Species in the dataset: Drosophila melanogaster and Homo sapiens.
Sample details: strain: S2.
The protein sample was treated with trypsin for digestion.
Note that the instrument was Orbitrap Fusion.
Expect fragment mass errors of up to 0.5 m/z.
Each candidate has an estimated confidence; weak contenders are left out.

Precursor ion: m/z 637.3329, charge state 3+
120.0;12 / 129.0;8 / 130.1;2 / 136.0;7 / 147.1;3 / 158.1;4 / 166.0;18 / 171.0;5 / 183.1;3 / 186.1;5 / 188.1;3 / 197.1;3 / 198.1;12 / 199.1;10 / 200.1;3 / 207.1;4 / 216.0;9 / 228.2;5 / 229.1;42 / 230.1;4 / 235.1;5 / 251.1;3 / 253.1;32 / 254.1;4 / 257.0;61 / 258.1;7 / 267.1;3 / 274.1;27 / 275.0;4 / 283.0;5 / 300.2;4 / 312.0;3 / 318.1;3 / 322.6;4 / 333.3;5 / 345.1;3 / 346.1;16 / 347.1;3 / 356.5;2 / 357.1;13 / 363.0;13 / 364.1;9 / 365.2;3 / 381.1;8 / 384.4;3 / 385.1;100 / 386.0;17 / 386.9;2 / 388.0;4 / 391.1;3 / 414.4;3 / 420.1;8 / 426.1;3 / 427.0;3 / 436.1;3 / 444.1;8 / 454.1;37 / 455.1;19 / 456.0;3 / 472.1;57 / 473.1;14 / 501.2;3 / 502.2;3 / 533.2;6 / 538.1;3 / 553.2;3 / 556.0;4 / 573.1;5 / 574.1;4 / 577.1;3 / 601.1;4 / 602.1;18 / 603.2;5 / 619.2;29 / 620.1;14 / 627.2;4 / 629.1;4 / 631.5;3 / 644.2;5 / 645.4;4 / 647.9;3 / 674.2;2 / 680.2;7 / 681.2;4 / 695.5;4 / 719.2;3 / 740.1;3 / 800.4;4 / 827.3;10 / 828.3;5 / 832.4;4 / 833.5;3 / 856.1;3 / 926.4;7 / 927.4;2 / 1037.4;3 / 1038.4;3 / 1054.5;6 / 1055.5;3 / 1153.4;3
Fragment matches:
147.1,y1 +K
420.1,y4 +SGE
827.3,y7 +FFL
926.4,y8 +V
1054.5,y9 +Q
1153.4,y10 +V
186.1,b2 +NA
257.0,b3 +A
644.2,b6 +LNC[Carbamidomethyl]
229.1,a3
129.0,y1-H2O or b3(2+)
120.0,imm(F)
828.3,y7+i
927.4,y8+i
1055.5,y9+i
Proposed sequence: NAALNC[Carbamidomethyl]IVQVFFLSGEK
Confidence in the match: 99%
Elemental formula: C86H136N22O25S | Precursor mass error: +0.1 ppm | Share of listed intensity explained: 20% | Bonds covered: 9 of 16 | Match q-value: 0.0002 | Measured neutral mass: 1908.977 Da | Order taken from the database: N1-A2, L4-C6, F11-L13, S14-E16